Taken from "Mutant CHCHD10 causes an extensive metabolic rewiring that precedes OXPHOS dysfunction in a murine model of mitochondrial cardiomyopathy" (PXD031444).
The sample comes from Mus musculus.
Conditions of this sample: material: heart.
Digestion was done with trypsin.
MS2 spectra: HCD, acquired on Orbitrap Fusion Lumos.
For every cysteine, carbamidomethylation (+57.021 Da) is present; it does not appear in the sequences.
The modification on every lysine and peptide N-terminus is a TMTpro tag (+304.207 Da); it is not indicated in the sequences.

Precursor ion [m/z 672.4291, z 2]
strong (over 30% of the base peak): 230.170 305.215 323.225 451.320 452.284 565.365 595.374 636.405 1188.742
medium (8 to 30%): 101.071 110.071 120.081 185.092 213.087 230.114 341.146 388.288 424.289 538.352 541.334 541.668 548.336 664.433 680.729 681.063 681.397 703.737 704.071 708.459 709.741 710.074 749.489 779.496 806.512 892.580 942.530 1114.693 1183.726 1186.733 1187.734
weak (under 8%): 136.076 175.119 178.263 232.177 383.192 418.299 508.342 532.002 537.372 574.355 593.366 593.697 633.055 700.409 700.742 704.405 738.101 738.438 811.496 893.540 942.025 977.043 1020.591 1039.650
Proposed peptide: FLALGSK, 0.98
Modifications: only the fixed ones | Intensity explained: 43% | Backbone bonds with an ion: 6 of 6 | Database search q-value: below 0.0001 | Residues whose order the peaks leave open: none
Identified fragments:
- b_2, 565.365
- b_3, 636.405
- b_1, 452.284
- y_1, 451.320
- y_3, 595.374
- cleaved tag, 305.215
- imm(F), 120.081
- b_4, 749.489
- y_5, 779.496
- y_4, 708.459
- y_6, 892.580
- a_1, 424.289
- y_2, 538.352
- b_5, 806.512
- b_6, 893.540
- a_2, 537.372